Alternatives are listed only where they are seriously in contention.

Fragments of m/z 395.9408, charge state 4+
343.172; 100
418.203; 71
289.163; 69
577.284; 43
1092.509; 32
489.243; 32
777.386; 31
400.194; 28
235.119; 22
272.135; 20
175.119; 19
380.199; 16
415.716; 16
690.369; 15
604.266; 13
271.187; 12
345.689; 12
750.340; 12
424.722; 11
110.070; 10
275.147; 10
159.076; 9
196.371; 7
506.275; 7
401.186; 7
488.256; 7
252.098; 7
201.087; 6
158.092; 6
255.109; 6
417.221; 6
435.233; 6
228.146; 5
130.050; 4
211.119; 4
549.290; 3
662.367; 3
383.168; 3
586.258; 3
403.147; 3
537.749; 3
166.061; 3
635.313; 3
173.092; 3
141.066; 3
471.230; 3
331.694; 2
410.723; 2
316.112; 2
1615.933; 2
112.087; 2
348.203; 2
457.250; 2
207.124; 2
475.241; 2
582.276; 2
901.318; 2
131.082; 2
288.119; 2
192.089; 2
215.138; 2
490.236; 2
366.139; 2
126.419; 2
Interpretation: ARDPHLSAEDAENR 0.99
Modified residues: none; Formula: C63H101N23O25; Calculated monoisotopic mass: 1579.7339 Da; Mass error: +0.1 ppm; Explained intensity: 81%; Bonds covered: 10 of 13; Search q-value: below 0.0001; Protein: Dephospho-CoA kinase (SMACR_06457, A0A8S8ZNR2); Neutral mass: 1579.734 Da; Residues whose order the peaks leave open: A1-R2, P4-H5, S7-A8
Assignments:
* 110.07 = immonium H
* 112.09 = immonium R-17
* 131.08 = int(SA-28)
* 141.07 = int(SA-18)
* 158.09 = y1-17
* 159.08 = int(SA)
* 173.09 = int(AE-28)
* 175.12 = y1
* 201.09 = int(AE)
* 207.12 = int(PH-28)
* 211.12 = b2-17
* 228.15 = b2
* 235.12 = int(PH)
* 272.14 = y2-17
* 288.12 = int(SAE)
* 289.16 = y2
* 316.11 = int(AED)
* 343.17 = b3
* 345.69 = b6^2
* 348.20 = int(PHL)
* 380.20 = b7-18^2
* 400.19 = y3-18
* 403.15 = int(SAED)
* 415.72 = b8-18^2
* 418.20 = y3
* 424.72 = b8^2
* 435.23 = int(PHLS)
* 471.23 = y4-18
* 489.24 = y4
* 506.28 = int(PHLSA)
* 537.75 = b10-18^2
* 549.29 = a5
* 577.28 = b5
* 582.28 = b11^2
* 586.26 = y5-18
* 604.27 = y5
* 635.31 = int(PHLSAE)
* 690.37 = b6
* 1092.51 = b10

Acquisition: Origin (species): Sordaria macrospora. Sample conditions: strain: R19027 (wild type); genotype: wild type; genome: PRJNA391581; material: mycelium; time: 7 days; medium: BMM liquid medium; method: trypsin digestion, pH 8. Protein digestion was performed with trypsin.